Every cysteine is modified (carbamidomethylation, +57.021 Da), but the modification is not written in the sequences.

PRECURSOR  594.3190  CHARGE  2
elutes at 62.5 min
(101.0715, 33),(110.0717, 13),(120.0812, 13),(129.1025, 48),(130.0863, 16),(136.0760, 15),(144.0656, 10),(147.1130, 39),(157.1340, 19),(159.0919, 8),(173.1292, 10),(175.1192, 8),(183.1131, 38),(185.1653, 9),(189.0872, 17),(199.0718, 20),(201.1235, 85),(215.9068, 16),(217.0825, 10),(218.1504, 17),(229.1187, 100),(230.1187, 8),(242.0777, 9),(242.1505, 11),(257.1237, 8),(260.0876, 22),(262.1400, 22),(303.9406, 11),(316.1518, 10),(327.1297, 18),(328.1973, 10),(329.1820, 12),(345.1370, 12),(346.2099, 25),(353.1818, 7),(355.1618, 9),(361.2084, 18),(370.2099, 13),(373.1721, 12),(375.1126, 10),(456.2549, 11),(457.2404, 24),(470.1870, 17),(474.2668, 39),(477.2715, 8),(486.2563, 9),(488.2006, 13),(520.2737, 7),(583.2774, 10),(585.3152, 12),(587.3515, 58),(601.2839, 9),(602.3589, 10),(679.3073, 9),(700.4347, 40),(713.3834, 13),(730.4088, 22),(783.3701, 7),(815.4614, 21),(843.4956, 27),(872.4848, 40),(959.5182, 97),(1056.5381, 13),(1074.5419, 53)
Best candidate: LDSGDLLQQAK
Probability correct: 99%
Mass error: +3.4 ppm; Protein match: Nicotinate phosphoribosyltransferase (Naprt, Q8CC86); Residues: 319-329; Taxon: Mus musculus; Observed mass: 1186.623 Da
Matched peaks:
- 101.0715: immonium Q
- 129.1025: y1-H2O
- 130.0863: y1-NH3
- 147.1130: y1
- 201.1235: a2
- 218.1504: y2
- 229.1187: b2
- 242.0777: int. DSG-H2O
- 242.1505: int. LQ
- 257.1237: int. QQ
- 260.0876: int. DSG
- 316.1518: b3
- 328.1973: y3-H2O
- 329.1820: y3-NH3
- 346.2099: y3
- 355.1618: b4-H2O
- 370.2099: int. LQQ
- 373.1721: b4
- 375.1126: int. DSGD
- 456.2549: y4-H2O
- 457.2404: y4-NH3
- 470.1870: b5-H2O
- 474.2668: y4
- 488.2006: b5
- 583.2774: b6-H2O
- 585.3152: parent-H2O++
- 587.3515: y5
- 601.2839: b6
- 700.4347: y6
- 815.4614: y7
- 872.4848: y8
- 959.5182: y9
- 1056.5381: y10-H2O
- 1074.5419: y10

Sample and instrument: The specimen is from Mus musculus. Sample details: genotype: wild type; health: healthy. The digesting enzyme was trypsin. Data were collected with HCD fragmentation on Q Exactive HF-X.